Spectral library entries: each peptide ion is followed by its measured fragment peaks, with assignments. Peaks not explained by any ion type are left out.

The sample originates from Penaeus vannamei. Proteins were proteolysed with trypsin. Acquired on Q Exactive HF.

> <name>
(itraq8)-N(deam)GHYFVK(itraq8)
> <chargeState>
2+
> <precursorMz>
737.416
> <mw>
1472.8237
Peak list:
110.071 : 48 [imm(H)]
136.075 : 15 [imm(Y)]
305.208 : 37 [tag ion]
392.244 : 10 [a1]
420.233 : 100 [b1]
451.312 : 71 [y1]
462.726 : 9 [b5^2+]
477.254 : 15 [b2]
550.379 : 15 [y2]
614.314 : 15 [b3]
697.453 : 13 [y3]
777.385 : 12 [b4]
860.518 : 10 [y4]
924.450 : 15 [b5]
1054.595 : 24 [y6]
//
ID confidence: 0.99

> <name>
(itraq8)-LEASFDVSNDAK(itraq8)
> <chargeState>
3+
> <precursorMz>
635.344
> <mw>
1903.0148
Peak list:
102.055 : 6 [imm(E)]
187.071 : 6 [DA internal]
187.108 : 12 [VS internal]
202.082 : 10 [SN internal]
207.114 : 5 [SF-28 internal]
230.077 : 9 [ND internal]
235.108 : 5 [SF internal]
263.102 : 17 [FD internal]
305.209 : 23 [tag ion]
317.109 : 13 [SND internal]
350.135 : 14 [SFD internal]
418.294 : 40 [b1]
421.172 : 6 [ASFD internal]
451.316 : 91 [y1]
522.353 : 48 [y2]
547.337 : 48 [b2]
618.374 : 38 [b3]
637.383 : 26 [y3]
687.394 : 28 [b4-18]
705.406 : 31 [b4]
734.398 : 5 [y4-17]
751.425 : 14 [y4]
820.442 : 5 [y5-18]
821.432 : 12 [y5-17]
838.461 : 26 [y5]
852.474 : 9 [b5]
967.502 : 100 [b6]
1066.565 : 11 [b7]
1135.590 : 5 [b8-18]
//
ID confidence: 0.99

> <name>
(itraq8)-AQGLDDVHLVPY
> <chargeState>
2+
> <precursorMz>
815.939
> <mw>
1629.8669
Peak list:
110.071 : 100 [imm(H)]
136.076 : 14 [imm(Y)]
197.128 : 3 [VP internal]
237.134 : 3 [VH internal]
251.149 : 5 [HL internal]
279.133 : 29 [y2]
350.218 : 9 [VHL internal]
378.202 : 3 [y3]
504.305 : 4 [b2]
561.791 : 3 [b8-18^2+]
570.798 : 89 [b8^2+]
627.340 : 17 [b9^2+]
789.438 : 5 [b5]
904.461 : 37 [b6]
975.535 : 3 [a7]
1003.529 : 66 [b7]
1140.589 : 9 [b8]
1253.674 : 3 [b9]
//
ID confidence: 0.99

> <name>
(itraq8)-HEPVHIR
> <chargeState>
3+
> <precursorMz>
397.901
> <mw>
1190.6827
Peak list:
102.055 : 14 [imm(E)]
110.072 : 100 [imm(H)]
175.119 : 27 [y1]
213.134 : 9 [y3^2+]
221.639 : 49 [b1^2+]
286.160 : 7 [b2^2+]
288.204 : 9 [y2]
305.210 : 18 [tag ion]
311.196 : 7 [y5^2+]
334.186 : 8 [PVH internal]
391.898 : 5 [prec-18^3+]
408.238 : 5 [y3-17]
414.275 : 9 [a1]
425.262 : 25 [y3]
442.270 : 24 [b1]
524.331 : 12 [y4]
571.316 : 6 [b2]
604.361 : 7 [y5-17]
621.383 : 48 [y5]
750.433 : 5 [y6]
//
ID confidence: 0.99